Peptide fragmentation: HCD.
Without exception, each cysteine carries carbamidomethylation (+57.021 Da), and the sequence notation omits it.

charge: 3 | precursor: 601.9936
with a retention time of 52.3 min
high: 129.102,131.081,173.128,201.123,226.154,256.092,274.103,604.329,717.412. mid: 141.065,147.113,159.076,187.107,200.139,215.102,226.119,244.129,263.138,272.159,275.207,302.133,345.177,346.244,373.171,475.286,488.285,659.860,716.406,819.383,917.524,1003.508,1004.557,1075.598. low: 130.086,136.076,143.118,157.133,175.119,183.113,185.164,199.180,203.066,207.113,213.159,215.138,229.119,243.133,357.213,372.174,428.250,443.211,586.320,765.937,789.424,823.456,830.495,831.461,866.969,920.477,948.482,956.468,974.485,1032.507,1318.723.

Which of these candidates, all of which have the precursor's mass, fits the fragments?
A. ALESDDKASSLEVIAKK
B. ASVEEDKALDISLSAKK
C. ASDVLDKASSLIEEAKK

C fits best. The counts of b and y ions that match are 4 for A, 6 for B and 20 for C.

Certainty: confident, 99%
Fragment ions:
mz,ion
147.11,y1
275.21,y2
346.24,y3
475.29,y4
604.33,y5
717.41,y6
830.50,y7
917.52,y8
1004.56,y9
1075.60,y10
1318.72,y12
659.86,y12++
716.41,y13++
765.94,y14++
823.46,y15++
866.97,y16++
159.08,b2
274.10,b3
373.17,b4
974.49,b10
129.10,y1-H2O
130.09,y1-NH3
586.32,y5-H2O
141.07,b2-H2O
256.09,b3-H2O
956.47,b10-H2O
131.08,a2
345.18,a4
173.13,internal SL-CO
183.11,internal SL-H2O
185.16,internal VL-CO
187.11,internal DV-CO
200.14,internal KA
201.12,internal SL
203.07,internal SD
213.16,internal VL
215.10,internal DV
215.14,internal IE-CO
229.12,internal LD
243.13,internal IE
244.13,internal DK
302.13,internal SDV
357.21,internal LDK
372.17,internal IEE
428.25,internal LDKA
443.21,internal DVLD